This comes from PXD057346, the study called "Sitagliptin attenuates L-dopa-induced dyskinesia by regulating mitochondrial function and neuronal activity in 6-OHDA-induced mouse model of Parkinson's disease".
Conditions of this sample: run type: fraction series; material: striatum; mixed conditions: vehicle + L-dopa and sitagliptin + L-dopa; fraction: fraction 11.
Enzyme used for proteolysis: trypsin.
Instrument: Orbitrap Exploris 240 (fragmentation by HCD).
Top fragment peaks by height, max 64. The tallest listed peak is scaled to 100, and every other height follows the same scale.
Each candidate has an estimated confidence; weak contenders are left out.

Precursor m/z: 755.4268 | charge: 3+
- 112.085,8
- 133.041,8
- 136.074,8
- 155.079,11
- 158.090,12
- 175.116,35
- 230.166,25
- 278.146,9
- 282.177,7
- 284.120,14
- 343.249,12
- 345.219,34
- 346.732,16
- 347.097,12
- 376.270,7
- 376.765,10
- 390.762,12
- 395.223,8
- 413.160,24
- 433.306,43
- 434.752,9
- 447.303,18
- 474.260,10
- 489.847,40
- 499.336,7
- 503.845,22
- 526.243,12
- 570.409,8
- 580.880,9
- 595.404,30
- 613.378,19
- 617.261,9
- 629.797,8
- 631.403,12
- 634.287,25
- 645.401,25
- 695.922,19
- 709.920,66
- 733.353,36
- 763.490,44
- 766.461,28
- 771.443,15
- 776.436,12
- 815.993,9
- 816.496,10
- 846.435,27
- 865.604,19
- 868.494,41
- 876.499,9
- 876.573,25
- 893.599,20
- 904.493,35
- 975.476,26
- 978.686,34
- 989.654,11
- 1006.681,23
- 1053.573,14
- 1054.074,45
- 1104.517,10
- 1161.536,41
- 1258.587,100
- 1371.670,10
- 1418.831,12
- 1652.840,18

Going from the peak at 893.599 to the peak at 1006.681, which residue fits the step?
The gap amounts to 113.082; the matching residue is leucine or isoleucine (L/I) at residue mass 113.084.

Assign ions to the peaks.
112.085 -> R-NH3 immonium | 133.041 -> C(cam) immonium | 155.079 -> internal PG | 158.090 -> y1-NH3+ | 175.116 -> y1+ | 230.166 -> tag ion | 282.177 -> internal PAL | 284.120 -> internal PGE | 343.249 -> b1+ | 345.219 -> y3+ | 346.732 -> b4-NH3++ | 347.097 -> internal C(cam)EG | 390.762 -> b5++ | 413.160 -> internal PGEE | 447.303 -> b6++ | 474.260 -> y4+ | 503.845 -> b7++ | 526.243 -> internal PGEEI | 580.880 -> b9++ | 595.404 -> b3-NH3+ | 617.261 -> y5-NH3+ | 629.797 -> y11++ | 634.287 -> y5+ | 645.401 -> b10++ | 709.920 -> b11++ | 733.353 -> y6+ | 763.490 -> b5-NH3+ | 766.461 -> b12++ | 815.993 -> b13++ | 816.496 -> b13++ iso1 | 846.435 -> y7+ | 865.604 -> a6+ | 876.573 -> b6-NH3+ | 893.599 -> b6+ | 975.476 -> y8+ | 978.686 -> a7+ | 989.654 -> b7-NH3+ | 1006.681 -> b7+ | 1104.517 -> y9+ | 1161.536 -> y10+ | 1258.587 -> y11+ | 1371.670 -> y12+ | 1418.831 -> b11+ | 1652.840 -> y15+

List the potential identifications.
(tmt)-ILRPALLPGEEIVC(cam)EGLR, 0.99

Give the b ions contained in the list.
b1, b5, b6, b7, b9, b10, b11, b12 and b13.